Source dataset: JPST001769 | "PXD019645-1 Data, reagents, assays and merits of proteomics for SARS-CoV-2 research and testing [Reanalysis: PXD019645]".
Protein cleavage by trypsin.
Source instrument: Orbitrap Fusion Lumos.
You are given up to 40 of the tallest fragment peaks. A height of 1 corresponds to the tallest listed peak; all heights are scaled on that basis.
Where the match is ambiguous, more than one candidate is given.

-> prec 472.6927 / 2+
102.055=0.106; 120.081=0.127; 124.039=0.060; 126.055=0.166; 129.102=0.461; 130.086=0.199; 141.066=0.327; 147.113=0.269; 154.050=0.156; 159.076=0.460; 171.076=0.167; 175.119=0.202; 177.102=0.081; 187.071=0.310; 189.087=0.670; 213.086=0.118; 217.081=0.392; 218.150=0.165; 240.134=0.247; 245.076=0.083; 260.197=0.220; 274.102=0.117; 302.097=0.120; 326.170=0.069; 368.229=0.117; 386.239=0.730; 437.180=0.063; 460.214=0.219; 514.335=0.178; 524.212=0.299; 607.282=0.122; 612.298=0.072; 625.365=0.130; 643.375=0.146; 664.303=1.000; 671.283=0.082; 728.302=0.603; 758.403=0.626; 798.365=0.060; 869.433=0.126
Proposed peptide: SEGFSM[Oxidation]DR
Conf.: high
PTMs: oxidation on M6
Calculated monoisotopic mass: 943.3705 Da
Mass error: +0.3 ppm
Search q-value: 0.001
Neutral mass: 943.371 Da
Residues the ladder does not order: S1-E2, M6-D7
Identified fragments:
102.055=0.106 (E immonium); 120.081=0.127 (F immonium); 124.039=0.060 (n/a); 126.055=0.166 (n/a); 129.102=0.461 (n/a); 130.086=0.199 (n/a); 141.066=0.327 (n/a); 147.113=0.269 (n/a); 154.050=0.156 (n/a); 159.076=0.460 (n/a); 171.076=0.167 (n/a); 175.119=0.202 (y_1); 177.102=0.081 (n/a); 187.071=0.310 (n/a); 189.087=0.670 (a_2); 213.086=0.118 (n/a); 217.081=0.392 (b_2); 218.150=0.165 (n/a); 240.134=0.247 (n/a); 245.076=0.083 (n/a); 260.197=0.220 (n/a); 274.102=0.117 (b_3); 302.097=0.120 (n/a); 326.170=0.069 (n/a); 368.229=0.117 (n/a); 386.239=0.730 (n/a); 437.180=0.063 (y_3); 460.214=0.219 (y_4-CH4SO); 514.335=0.178 (n/a); 524.212=0.299 (y_4); 607.282=0.122 (y_5-CH4SO); 612.298=0.072 (n/a); 625.365=0.130 (n/a); 643.375=0.146 (n/a); 664.303=1.000 (y_6-CH4SO); 671.283=0.082 (y_5); 728.302=0.603 (y_6); 758.403=0.626 (n/a); 798.365=0.060 (n/a); 869.433=0.126 (n/a)